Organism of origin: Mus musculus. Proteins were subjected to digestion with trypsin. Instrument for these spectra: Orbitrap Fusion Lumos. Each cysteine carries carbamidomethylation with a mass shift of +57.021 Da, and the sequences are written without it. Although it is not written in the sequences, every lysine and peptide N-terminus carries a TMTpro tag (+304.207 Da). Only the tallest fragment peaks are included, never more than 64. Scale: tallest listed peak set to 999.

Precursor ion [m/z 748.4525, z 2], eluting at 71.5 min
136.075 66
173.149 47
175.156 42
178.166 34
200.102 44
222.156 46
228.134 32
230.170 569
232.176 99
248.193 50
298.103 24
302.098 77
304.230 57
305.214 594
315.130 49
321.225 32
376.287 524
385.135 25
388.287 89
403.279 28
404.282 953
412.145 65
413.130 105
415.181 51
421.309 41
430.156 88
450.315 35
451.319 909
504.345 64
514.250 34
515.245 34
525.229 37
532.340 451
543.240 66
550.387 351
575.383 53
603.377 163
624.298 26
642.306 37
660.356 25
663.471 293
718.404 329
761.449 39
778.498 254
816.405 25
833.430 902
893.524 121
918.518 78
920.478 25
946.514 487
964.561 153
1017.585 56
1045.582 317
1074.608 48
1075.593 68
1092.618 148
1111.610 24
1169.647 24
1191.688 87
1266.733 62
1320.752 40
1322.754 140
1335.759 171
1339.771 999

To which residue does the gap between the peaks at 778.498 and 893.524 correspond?
The spacing of 115.026 matches aspartate (D), whose residue mass is 115.027.

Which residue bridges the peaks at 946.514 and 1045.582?
For a gap of 99.068, the match is valine (V), with residue mass 99.068.

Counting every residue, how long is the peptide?
The peptide has 8 residues.

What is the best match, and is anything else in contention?
VQADDLVK
Estimated probability: 99%
Runners-up: none in contention

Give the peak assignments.
QA internal 200.10, ADD internal 302.10, tag ion 305.21, QAD internal 315.13, a1 376.29, b1 404.28, ADDL internal 415.18, QADD internal 430.16, y1 451.32, a2 504.35, b2 532.34, y2 550.39, a3 575.38, b3 603.38, y3 663.47, b4 718.40, y4 778.50, b5-17 816.41, b5 833.43, y5 893.52, a6 918.52, b6 946.51, y6 964.56, a7 1017.59, b7 1045.58, y7-18 1074.61, y7-17 1075.59, y7 1092.62